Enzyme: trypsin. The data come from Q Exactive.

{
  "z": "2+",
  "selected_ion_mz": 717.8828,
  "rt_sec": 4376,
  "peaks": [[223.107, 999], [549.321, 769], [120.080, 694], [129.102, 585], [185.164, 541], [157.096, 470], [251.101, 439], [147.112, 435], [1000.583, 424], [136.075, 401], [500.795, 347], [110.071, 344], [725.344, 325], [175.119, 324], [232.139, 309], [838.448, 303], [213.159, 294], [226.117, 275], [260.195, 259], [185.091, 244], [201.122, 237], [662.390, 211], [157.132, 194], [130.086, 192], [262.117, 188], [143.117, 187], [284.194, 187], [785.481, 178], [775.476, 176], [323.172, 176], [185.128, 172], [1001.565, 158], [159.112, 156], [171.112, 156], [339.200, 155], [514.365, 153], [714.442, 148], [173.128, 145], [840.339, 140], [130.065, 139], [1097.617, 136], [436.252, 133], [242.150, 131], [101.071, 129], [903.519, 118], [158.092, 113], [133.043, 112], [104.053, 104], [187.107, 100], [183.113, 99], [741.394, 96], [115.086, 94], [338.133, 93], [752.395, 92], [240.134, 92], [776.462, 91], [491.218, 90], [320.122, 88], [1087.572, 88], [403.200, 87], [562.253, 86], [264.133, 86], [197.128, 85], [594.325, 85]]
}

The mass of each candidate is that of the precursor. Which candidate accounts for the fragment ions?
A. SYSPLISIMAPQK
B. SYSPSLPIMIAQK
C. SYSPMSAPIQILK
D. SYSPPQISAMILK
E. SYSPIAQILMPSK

D
b and y ions with a match: 7 for A, 7 for B, 8 for C, 10 for D and 7 for E.

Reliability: 0.99
Matched peaks:
Imm-Q	101.071
Imm-M	104.053
y(1)-H2O	129.102
y(1)-NH3	130.086
Imm-Y	136.075
y(1)	147.112
a(2)	223.107
b(2)	251.101
y(2)	260.195
b(3)-H2O	320.122
int PPQ	323.172
b(3)	338.133
int PQI	339.200
int ISAM	403.200
int PPQI	436.252
y(9)^2	500.795
y(10)^2	549.321
int PPQISA	594.325
y(6)	662.390
y(7)	775.476
y(8)	903.519
y(9)	1000.583